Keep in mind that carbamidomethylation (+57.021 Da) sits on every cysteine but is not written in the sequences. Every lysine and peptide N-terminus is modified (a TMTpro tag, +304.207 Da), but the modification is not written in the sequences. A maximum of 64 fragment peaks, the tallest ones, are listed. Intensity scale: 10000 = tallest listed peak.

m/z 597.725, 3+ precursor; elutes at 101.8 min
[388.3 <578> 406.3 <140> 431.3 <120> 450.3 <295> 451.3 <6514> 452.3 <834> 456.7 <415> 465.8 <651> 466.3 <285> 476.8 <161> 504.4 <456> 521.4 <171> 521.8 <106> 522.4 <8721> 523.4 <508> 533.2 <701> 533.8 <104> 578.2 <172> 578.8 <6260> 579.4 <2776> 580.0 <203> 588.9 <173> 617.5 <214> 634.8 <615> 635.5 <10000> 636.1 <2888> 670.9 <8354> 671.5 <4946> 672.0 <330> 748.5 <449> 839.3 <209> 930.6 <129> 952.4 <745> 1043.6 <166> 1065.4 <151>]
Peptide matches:
* TPLNSLLILAK (prob. 99%)
Calculated mass: 1790.1527 Da; Share of listed intensity explained: 73%; Measured neutral mass: 1790.153 Da; Order not fixed by the main ion series: T1-L6
Ion assignments:
451.3	y1
452.3	y1 13C
456.7	b6-H2O++
465.8	b6++
504.4	y2-H2O
522.4	y2
523.4	y2 13C
578.8	b8++
617.5	y3-H2O
635.5	y3
670.9	b10++
748.5	y4
930.6	b6
1043.6	b7

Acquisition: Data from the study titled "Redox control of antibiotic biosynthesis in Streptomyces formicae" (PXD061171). Source species: Streptomyces formicae. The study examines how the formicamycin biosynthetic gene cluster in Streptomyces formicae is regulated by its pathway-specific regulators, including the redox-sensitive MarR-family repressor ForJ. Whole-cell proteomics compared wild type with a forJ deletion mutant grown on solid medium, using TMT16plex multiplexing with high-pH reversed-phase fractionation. Conditions of this sample: material: whole-cell biomass; medium: SFM agar; time: 5 days growth. The sample was digested using trypsin. MS2 spectra: CID, acquired on Orbitrap Eclipse. MS2 resolution: low (0.5 m/z tolerance).